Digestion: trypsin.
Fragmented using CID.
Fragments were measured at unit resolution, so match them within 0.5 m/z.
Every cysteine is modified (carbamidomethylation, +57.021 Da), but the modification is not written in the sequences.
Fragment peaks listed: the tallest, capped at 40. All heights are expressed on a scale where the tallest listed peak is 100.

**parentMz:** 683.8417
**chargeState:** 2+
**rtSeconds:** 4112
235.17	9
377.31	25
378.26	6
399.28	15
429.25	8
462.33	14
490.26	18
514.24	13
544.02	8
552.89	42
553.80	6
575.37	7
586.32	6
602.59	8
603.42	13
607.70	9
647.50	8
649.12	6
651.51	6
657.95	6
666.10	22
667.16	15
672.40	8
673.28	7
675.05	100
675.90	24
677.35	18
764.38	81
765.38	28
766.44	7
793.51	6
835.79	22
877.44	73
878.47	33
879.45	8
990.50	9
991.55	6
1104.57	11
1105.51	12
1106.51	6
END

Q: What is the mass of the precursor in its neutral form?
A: 1365.669 Da, where the mass equals 2 times (m/z − 1.00728).

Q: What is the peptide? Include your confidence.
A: YVNILSYDHSR 99%

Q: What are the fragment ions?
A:
- y3, 399.28
- y4, 514.24
- y5, 677.35
- y6, 764.38
- y7, 877.44
- y8, 990.50
- y9, 1104.57
- y9 2+, 552.89
- y10 2+, 602.59
- b3, 377.31
- b4, 490.26
- b5, 603.42
- b9, 1105.51
- b5-NH3, 586.32
- b6-H2O, 672.40
- a2, 235.17
- a4, 462.33
- a5, 575.37
- precursor-H2O 2+, 675.05
- b3 13C, 378.26
- y6 13C, 765.38
- y7 13C, 878.47
- y8 13C, 991.55
- b9 13C, 1106.51

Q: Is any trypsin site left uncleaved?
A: It has none.